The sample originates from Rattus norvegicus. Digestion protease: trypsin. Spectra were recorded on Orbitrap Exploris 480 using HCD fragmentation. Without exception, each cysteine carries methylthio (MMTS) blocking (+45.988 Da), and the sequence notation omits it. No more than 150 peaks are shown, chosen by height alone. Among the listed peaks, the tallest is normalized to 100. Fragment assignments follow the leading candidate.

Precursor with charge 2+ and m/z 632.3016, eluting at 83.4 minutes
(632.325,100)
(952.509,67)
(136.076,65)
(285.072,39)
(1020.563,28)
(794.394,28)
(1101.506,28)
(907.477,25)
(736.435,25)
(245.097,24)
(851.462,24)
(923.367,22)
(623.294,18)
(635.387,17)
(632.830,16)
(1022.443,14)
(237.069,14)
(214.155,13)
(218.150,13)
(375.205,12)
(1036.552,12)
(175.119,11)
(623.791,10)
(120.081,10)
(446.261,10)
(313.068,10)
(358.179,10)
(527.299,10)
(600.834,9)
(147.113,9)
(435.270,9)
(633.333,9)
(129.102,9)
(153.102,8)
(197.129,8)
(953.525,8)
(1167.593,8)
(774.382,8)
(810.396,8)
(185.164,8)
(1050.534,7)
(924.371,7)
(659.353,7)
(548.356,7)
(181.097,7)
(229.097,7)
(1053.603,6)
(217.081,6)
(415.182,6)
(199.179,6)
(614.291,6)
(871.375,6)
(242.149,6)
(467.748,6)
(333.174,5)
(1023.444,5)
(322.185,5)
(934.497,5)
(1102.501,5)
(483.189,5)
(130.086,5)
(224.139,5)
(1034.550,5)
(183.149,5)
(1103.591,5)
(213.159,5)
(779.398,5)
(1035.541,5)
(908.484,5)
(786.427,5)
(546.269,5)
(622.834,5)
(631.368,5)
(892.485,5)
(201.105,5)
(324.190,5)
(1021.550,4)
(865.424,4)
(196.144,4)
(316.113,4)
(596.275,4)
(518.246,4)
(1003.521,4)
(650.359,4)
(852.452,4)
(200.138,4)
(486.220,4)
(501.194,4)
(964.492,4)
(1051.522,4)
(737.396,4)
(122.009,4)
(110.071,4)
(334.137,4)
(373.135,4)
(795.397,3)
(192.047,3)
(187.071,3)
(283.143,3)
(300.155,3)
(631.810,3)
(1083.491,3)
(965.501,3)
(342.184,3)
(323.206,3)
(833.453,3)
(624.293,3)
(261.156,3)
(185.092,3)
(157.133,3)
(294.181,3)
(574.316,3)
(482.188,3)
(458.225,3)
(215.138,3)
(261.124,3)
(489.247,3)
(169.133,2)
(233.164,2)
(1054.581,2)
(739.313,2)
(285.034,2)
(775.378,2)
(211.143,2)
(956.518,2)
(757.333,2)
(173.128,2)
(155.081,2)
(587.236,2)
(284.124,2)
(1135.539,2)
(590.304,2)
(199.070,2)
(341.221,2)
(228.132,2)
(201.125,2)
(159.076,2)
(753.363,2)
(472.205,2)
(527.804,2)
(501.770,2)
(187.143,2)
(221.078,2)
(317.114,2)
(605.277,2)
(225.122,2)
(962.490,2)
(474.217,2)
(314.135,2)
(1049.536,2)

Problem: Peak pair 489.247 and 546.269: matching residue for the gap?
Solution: Difference 57.022, in line with glycine (G) (residue mass 57.021).

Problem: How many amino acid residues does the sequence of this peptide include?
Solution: Number of residues: 11.

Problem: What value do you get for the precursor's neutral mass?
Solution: 1262.589 Da = 2 × (m/z − 1.00728).

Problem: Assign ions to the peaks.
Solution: 147.113 (y1 +K), 375.205 (y3 +PM), 489.247 (y4 +N), 546.269 (y5 +G), 659.353 (y6 +L), 774.382 (y7 +D), 923.367 (y8 +C), 1022.443 (y9 +V), 242.149 (b2 +QL), 341.221 (b3 +V), 129.102 (y1-H2O), 130.086 (y1-NH3), 261.124 (y2-NH3), 358.179 (y3-NH3), 224.139 (b2-H2O), 225.122 (b2-NH3), 323.206 (b3-H2O), 324.190 (b3-NH3), 472.205 (b4-H2O), 587.236 (b5-H2O), 757.333 (b7-H2O), 871.375 (b8-H2O), 214.155 (a2), 623.294 (parent-H2O++), 623.791 (parent-H2O++ isotope), 624.293 (parent-H2O++ 2nd isotope), 775.378 (y7 isotope), 924.371 (y8 isotope), 1023.444 (y9 isotope)

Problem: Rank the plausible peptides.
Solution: QLVCDLGNPMK
Chance of being right: 99%
Lower-ranked matches: none found

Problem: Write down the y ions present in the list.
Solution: y1, y3, y4, y5, y6, y7, y8 and y9.